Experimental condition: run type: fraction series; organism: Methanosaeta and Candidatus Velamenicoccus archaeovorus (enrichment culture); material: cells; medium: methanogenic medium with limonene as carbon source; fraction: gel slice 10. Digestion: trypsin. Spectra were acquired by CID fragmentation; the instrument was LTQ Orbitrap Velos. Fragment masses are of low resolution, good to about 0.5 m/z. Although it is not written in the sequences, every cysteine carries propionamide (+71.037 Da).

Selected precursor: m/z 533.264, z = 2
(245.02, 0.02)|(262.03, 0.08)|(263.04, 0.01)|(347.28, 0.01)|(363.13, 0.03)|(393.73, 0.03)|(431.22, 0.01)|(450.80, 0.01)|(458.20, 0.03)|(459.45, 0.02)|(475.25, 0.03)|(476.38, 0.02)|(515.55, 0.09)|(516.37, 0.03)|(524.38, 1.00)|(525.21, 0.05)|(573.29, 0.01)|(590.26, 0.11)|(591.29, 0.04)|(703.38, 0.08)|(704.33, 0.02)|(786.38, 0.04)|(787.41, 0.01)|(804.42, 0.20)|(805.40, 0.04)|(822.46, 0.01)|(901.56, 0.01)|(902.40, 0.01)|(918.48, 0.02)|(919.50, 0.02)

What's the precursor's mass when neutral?
By the relation M = (m/z − 1.00728) × 2, M is 1064.513 Da.

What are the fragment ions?
b2-NH3 = 245.02; b2 = 262.03; b3 = 363.13; y7-H2O^2 = 393.73; y4 = 475.25; precursor-H2O^2 = 524.38; y5 = 590.26; b5 = 591.29; y6 = 703.38; y6+i = 704.33; y7-H2O = 786.38; y7 = 804.42; y7+i = 805.40

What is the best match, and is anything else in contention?
1) FNTIDQAEK	firm, 99%

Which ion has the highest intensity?
That peak, m/z 524.38, is precursor-H2O^2: the whole peptide after loss of water.

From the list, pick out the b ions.
b2, b3 and b5.

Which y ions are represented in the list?
y4, y5, y6 and y7.